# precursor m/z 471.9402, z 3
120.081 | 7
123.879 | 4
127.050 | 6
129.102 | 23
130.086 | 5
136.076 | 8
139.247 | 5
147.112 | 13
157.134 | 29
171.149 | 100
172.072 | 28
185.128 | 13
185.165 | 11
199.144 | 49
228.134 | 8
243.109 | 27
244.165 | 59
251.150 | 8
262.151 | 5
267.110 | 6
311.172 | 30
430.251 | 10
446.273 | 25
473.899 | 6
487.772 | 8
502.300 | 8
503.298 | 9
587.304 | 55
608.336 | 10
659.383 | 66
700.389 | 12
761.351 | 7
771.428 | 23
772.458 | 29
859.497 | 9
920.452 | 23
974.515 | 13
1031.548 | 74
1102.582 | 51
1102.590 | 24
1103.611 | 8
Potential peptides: {"VVLAGN(+0.98)SLGGVGNKK": "confident"}
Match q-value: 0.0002; Protein: Ran GTPase-activating protein 1 isoform X1 (LOC113491648, A0A7E5V8A8); Location: 321-335; Observed mass: 1412.799 Da
Marked peaks: y_1 at 147.112; y_4 at 446.273; y_7 at 659.383; y_8 at 772.458; y_9 at 859.497; y_9++ at 430.251; y_10 at 974.515; y_10++ at 487.772; y_11 at 1031.548; y_12 at 1102.582; y_13++ at 608.336; b_2 at 199.144; y_1-H2O at 129.102; y_1-NH3 at 130.086; a_2 at 171.149; internal-LA-CO at 157.134; internal-GN at 172.072; internal-LA at 185.128; internal-LGG at 228.134

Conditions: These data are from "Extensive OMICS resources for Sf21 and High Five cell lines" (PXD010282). Species listed for the study: Spodoptera frugiperda and Trichoplusia ni. The sample: strain: High Five; material: cells; extract: tryptic peptides, high pH reversed-phase prefractionated; method: MaxQuant Andromeda peak list, HCD FTMS. The peptides come from proteins digested with trypsin. The software merged each recognised isotope cluster into one peak at charge 1.